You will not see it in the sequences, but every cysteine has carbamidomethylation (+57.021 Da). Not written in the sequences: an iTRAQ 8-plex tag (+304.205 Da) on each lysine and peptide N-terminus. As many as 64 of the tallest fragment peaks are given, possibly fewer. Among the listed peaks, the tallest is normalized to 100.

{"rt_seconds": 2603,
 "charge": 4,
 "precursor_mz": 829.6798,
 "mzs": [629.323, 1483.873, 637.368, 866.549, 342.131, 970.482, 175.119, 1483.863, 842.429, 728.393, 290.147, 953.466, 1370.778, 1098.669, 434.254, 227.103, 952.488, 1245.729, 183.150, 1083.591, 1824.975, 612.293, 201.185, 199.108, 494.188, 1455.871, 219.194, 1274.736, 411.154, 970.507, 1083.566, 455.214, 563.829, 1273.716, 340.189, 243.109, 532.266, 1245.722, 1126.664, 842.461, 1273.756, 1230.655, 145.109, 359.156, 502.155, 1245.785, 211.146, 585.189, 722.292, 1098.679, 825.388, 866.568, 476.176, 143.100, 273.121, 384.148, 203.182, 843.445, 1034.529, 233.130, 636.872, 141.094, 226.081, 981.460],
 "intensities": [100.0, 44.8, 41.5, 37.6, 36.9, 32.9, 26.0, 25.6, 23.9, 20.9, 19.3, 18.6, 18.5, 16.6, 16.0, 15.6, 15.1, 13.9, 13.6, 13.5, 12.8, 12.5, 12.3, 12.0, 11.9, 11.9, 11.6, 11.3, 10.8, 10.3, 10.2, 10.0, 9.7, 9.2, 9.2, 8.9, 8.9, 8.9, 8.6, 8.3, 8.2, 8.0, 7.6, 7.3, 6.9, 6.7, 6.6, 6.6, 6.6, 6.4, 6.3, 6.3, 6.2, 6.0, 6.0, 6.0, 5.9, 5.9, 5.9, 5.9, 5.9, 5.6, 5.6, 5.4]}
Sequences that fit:
1. EKPYFPIPEDCTFIQNVPLEDR: 0.99
Mass error: -6.2 ppm
Intensity explained: 66%
Bonds covered: 16 of 21
Organism: Mus musculus
Observed mass: 3314.690 Da
Assigned peaks:
- y1, 175.119
- y2, 290.147
- y4, 532.266
- y5, 629.323
- y6, 728.393
- y7, 842.429
- y8, 970.507
- y9, 1083.591
- y10, 1230.655
- b1, 434.254
- b2, 866.549
- b4, 1126.664
- b4^2, 563.829
- b5, 1273.756
- b5^2, 637.368
- b6, 1370.778
- b7, 1483.873
- b10, 1824.975
- y2-NH3, 273.121
- y5-NH3, 612.293
- y8-H2O, 952.488
- y8-NH3, 953.466
- b12-H2O^2, 1034.529
- a4, 1098.669
- a7, 1455.871
- internal PE-CO, 199.108
- internal PE, 227.103
- internal QN, 243.109
- internal PED, 342.131
- internal IPED, 455.214
- internal PEDC, 502.155

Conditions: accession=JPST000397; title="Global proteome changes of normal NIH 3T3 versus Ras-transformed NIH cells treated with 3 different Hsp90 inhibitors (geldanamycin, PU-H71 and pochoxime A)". Sample origin: Mus musculus. Recorded for this sample: material: cultured fibroblast cells; time: 24 h treatment; medium: DMEM with 10% fetal bovine serum; mixed in run: normal NIH-3T3 and Ras-transformed NIH-3T3 cells treated with vehicle (DMSO), geldanamycin, PU-H71 or pochoxime A. Digestion protease: trypsin. Instrument | TripleTOF 5600.